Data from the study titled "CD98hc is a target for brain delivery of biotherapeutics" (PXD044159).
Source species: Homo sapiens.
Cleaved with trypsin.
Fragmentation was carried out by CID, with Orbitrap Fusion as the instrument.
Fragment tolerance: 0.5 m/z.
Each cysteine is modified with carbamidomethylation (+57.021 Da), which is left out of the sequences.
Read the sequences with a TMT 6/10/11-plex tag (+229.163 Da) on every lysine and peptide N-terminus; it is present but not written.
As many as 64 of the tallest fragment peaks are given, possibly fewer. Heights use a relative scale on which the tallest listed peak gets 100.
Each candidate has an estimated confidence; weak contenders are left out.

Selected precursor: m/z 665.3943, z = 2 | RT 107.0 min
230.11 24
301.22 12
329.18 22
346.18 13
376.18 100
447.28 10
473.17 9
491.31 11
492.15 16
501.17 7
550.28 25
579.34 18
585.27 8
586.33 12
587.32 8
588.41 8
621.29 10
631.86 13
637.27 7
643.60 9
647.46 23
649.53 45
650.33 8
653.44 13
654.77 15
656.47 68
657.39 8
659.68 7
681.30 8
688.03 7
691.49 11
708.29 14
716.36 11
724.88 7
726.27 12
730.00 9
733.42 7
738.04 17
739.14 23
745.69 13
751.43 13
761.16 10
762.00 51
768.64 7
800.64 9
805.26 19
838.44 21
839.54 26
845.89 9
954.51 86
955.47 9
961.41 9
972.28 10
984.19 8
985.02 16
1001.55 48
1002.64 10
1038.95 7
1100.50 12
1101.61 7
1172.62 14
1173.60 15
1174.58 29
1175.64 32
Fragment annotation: y1 376.18, y2 491.31, y4 751.43, y5 838.44, y6 1001.55, y6^2+ 501.17, b1 329.18, b2 492.15, b3 579.34, b4 726.27, b5 839.54, b6 954.51, y3-H2O 586.33, y4-H2O 733.42, b4-H2O 708.29, a1 301.22, parent-H2O^2+ 656.47, b6 iso1 955.47, y6 iso1 1002.64
Sequence: VYSFLDK - 99%
Modified residues: only the fixed ones
Formula: C58[13C]8H102N10[15N]2O16
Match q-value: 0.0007
From protein: Nucleoporin NUP188 (NUP188, Q5SRE5)